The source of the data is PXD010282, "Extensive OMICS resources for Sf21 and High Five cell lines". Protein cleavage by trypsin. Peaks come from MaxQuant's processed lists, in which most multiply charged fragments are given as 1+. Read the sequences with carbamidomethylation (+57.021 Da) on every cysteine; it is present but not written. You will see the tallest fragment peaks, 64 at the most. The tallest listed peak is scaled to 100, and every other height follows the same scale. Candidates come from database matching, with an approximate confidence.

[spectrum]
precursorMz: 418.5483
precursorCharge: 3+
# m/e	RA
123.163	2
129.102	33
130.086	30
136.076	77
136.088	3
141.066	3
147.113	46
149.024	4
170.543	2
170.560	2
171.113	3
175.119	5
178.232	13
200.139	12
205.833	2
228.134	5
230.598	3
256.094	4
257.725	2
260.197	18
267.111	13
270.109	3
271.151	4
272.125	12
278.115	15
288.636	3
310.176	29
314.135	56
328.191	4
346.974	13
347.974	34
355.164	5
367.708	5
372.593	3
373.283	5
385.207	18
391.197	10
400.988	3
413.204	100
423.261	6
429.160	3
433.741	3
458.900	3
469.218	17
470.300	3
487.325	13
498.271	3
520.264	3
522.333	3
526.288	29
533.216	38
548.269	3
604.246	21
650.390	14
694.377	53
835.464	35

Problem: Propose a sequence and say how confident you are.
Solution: NRM[Oxidation]DAYNIIK [very high]

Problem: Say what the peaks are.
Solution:
y1-H2O	129.102
y1-NH3	130.086
Y immonium	136.076
y1	147.113
y2	260.197
b4++	267.111
b2	271.151
y3	373.283
int(YNI)	391.197
b4-CH4SO	469.218
y4-NH3	470.300
y4	487.325
b4	533.216
b5	604.246
y5	650.390

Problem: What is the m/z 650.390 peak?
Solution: The m/z 650.390 peak is y5, meaning the last 5 residues (YNIIK), charge 1+.